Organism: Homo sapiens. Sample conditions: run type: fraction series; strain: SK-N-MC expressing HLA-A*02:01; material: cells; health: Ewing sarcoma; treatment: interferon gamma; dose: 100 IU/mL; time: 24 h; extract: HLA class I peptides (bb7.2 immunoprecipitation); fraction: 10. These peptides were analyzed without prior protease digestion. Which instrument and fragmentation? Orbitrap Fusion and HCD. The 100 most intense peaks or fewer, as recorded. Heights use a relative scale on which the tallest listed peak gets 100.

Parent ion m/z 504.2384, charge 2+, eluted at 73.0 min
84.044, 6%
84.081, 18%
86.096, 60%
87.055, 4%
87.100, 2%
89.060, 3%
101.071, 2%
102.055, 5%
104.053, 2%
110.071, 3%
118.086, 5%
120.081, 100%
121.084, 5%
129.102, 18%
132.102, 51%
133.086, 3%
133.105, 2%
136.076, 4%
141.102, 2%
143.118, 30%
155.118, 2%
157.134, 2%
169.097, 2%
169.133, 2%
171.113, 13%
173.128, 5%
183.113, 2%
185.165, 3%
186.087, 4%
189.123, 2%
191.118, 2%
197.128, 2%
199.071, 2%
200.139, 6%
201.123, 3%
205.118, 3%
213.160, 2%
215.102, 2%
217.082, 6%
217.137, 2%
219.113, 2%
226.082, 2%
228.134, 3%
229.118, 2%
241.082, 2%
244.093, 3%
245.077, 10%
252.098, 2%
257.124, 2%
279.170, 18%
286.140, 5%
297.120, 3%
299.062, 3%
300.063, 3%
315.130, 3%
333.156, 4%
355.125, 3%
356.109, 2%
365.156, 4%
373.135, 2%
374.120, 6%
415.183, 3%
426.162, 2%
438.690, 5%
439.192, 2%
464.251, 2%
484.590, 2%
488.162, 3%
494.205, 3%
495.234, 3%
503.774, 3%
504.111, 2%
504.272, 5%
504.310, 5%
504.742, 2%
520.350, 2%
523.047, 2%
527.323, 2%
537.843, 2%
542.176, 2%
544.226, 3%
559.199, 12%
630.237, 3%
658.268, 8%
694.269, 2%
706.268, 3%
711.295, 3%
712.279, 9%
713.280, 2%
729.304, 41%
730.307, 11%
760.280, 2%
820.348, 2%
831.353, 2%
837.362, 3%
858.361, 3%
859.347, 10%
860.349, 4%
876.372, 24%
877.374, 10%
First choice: AVDEENAFL
Confidence: very high
Calculated monoisotopic mass: 1006.4607 Da | Share of listed intensity explained: 73% | Backbone bonds with an ion: 7 of 8 | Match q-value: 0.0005 | Precursor neutral mass: 1006.462 Da
Identified fragments: [(84.044, "imm E-18"), (86.096, "imm L/I"), (87.055, "imm N"), (87.100, "imm L/I iso1"), (102.055, "imm E"), (120.081, "imm F"), (121.084, "imm F iso1"), (132.102, "y1"), (133.105, "y1 iso1"), (143.118, "a2"), (171.113, "b2"), (186.087, "internal-NA"), (191.118, "internal-AF-28"), (215.102, "internal-VD"), (217.082, "internal-DE-28"), (219.113, "internal-AF"), (226.082, "internal-EN-18"), (244.093, "internal-EN"), (245.077, "internal-DE"), (279.170, "y2"), (286.140, "b3"), (297.120, "internal-ENA-18"), (315.130, "internal-ENA"), (333.156, "internal-NAF"), (355.125, "internal-EEN-18"), (356.109, "internal-DEE-18"), (373.135, "internal-EEN"), (374.120, "internal-DEE"), (415.183, "b4"), (464.251, "y4"), (488.162, "internal-DEEN"), (495.234, "p-18^2+"), (544.226, "b5"), (658.268, "b6"), (711.295, "b7-18"), (712.279, "b7-17"), (713.280, "b7-17 iso1"), (729.304, "b7"), (730.307, "b7 iso1"), (837.362, "y7"), (858.361, "b8-18"), (859.347, "b8-17"), (860.349, "b8-17 iso1"), (876.372, "b8"), (877.374, "b8 iso1")]